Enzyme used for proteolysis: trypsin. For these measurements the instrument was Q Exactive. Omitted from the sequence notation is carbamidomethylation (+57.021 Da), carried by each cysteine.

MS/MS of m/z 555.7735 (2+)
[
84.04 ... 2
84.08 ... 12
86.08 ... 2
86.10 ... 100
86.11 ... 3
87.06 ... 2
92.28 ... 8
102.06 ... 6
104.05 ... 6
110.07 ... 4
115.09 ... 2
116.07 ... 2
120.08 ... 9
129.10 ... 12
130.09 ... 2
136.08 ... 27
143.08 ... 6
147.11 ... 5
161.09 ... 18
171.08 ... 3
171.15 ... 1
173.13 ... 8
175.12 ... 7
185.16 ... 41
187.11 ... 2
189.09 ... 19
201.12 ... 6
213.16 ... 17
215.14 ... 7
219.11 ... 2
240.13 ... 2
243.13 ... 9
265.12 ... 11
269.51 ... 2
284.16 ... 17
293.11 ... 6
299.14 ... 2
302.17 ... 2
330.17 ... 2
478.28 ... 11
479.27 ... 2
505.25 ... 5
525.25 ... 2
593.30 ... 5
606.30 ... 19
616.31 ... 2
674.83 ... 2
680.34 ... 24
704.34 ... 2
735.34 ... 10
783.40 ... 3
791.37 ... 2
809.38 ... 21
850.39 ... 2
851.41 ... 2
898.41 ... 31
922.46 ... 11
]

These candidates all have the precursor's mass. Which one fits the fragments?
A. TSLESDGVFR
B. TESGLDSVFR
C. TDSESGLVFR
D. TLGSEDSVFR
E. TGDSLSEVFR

TSLESDGVFR (A).

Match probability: 0.99
Fragment ions:
- y1, 175.12
- y4, 478.28
- y5, 593.30
- y6, 680.34
- y7, 809.38
- y8, 922.46
- y9²⁺, 505.25
- b2, 189.09
- b3, 302.17
- y7-H2O, 791.37
- b2-H2O, 171.08
- b3-H2O, 284.16
- a2, 161.09
- int(SL-CO), 173.13
- int(SL), 201.12
- int(LE-CO), 215.14
- int(LE), 243.13
- int(SLE), 330.17
- imm. E-H2O, 84.04
- imm. L/I, 86.10
- imm. E, 102.06
- imm. F, 120.08